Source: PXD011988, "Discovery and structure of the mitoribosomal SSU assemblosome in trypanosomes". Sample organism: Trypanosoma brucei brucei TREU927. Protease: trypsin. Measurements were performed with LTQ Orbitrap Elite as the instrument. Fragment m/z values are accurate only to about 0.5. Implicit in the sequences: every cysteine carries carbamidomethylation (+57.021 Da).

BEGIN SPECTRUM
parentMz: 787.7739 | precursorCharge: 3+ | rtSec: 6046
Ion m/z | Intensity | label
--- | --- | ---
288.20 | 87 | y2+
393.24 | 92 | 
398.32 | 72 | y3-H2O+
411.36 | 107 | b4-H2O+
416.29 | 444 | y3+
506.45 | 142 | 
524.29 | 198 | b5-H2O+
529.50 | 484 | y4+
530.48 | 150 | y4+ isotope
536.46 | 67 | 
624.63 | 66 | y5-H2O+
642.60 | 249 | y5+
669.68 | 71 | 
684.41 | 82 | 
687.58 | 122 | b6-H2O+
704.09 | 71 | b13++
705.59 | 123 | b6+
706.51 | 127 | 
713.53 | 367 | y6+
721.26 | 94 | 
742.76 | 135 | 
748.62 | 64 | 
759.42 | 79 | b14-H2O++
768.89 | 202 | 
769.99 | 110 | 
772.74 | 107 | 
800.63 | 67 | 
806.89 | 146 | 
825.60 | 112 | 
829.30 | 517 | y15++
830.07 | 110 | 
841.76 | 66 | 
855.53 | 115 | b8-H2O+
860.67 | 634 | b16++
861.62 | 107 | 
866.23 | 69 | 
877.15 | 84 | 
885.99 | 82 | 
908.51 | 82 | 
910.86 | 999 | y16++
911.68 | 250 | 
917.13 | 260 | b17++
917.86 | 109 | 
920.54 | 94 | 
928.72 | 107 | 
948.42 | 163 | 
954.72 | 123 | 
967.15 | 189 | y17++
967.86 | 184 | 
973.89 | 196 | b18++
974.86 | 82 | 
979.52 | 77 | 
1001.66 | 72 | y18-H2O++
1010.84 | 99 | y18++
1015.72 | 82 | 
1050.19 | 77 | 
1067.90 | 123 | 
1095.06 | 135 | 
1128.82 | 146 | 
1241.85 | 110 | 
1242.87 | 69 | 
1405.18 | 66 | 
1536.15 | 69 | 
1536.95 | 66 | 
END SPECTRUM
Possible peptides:
  EVLSLYPAYGEALELALLQLR, probability 0.99
Molecular formula: C110H177N25O32
Theoretical neutral mass: 2360.2991 Da
Precursor error: +0.3 ppm
Intensity explained: 57%
Cleavages seen: 10 of 20
Protein match: Pentacotripeptide-repeat region of PRORP domain-containing protein (Tb10.389.0260, Q388S7)
Residues: 639-659
Neutral mass: 2360.300 Da
Residues the ladder does not order: E1-L3, P7-L13, E14-L15, L20-R21